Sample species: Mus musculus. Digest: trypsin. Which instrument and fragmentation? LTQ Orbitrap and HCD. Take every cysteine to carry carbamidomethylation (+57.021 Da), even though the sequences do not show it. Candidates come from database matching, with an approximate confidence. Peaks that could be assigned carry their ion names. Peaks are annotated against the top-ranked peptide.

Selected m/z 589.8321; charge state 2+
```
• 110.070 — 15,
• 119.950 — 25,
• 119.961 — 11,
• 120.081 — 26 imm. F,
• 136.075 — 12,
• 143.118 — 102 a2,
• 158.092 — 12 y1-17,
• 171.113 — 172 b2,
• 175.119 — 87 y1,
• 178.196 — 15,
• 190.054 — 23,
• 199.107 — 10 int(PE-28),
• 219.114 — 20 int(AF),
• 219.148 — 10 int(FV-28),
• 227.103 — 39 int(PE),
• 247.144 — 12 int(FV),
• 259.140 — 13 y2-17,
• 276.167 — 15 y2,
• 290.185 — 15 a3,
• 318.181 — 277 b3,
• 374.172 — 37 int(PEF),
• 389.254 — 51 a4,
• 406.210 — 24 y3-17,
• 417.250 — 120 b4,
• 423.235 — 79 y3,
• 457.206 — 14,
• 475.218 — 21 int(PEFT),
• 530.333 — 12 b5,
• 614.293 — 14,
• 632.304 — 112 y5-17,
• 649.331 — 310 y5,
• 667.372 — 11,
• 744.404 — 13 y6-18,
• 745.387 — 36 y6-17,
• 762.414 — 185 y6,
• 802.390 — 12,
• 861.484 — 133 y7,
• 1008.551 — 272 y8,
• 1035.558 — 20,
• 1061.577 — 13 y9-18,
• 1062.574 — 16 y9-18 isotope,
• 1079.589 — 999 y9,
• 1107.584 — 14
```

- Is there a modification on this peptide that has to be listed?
  Yes. To report: dimethylation on the N-terminus.

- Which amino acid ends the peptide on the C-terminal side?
  R (arginine).

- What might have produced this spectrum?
  (me2)-AAFVLPEFTR
Assignment confidence: very likely
Could also be: -

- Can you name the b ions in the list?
  b2, b3, b4 and b5.

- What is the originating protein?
  Spermidine synthase (Srm, Q64674), residues 286 to 295.

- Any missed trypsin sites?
  Zero missed sites.

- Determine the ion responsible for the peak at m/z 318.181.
  The ion b3 gives the peak at m/z 318.181; it corresponds to the first 3 residues (AAF), charge 1+.